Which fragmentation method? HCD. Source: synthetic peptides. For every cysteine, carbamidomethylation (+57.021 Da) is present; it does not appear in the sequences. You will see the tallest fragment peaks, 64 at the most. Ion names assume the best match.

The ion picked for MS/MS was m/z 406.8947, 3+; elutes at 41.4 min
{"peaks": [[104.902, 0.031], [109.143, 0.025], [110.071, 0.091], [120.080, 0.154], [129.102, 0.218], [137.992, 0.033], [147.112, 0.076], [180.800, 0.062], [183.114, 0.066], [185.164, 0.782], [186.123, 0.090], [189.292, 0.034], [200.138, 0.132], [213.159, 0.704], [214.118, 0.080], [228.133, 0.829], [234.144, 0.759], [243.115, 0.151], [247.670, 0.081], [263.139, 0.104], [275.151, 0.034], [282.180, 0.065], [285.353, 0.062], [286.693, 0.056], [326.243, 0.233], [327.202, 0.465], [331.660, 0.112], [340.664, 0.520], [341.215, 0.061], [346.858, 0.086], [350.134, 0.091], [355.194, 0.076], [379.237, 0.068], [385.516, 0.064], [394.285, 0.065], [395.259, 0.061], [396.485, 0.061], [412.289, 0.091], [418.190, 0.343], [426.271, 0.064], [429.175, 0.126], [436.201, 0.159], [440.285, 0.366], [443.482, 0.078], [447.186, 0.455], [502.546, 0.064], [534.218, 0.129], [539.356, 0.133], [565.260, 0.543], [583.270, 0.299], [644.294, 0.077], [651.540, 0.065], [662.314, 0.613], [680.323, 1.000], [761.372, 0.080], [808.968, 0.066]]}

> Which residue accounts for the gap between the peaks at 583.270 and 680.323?
The two peaks differ by 97.053; this matches proline (P), residue mass 97.053.

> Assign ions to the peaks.
y1 +K = 147.112, y2 +S = 234.144, y4 +SD = 436.201, y5 +F = 583.270, y6 +P = 680.323, y6++ = 340.664, b2 +LV = 213.159, b3 +L = 326.243, b4 +N = 440.285, b5 +V = 539.356, y1-H2O = 129.102, y4-H2O = 418.190, y5-H2O = 565.260, y6-H2O = 662.314, y6-H2O++ = 331.660, a2 = 185.164, a4 = 412.289, internal NV-CO = 186.123, internal LN-CO = 200.138, internal NV = 214.118, internal LN = 228.133, internal VLN = 327.202, internal FSD = 350.134, internal VLNV = 426.271, internal PFSD = 447.186, internal PFSDS = 534.218, immonium F = 120.080

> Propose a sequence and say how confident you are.
  LVLNVPFSDSK | 0.99

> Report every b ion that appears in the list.
b2, b3, b4 and b5.

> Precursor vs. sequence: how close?
Computed m/z 406.8958, giving -2.7 ppm error.

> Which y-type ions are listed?
y1, y2, y4, y5 and y6.

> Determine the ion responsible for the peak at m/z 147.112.
Ion y1 is the peak at m/z 147.112: the last residue (K), charge 1+.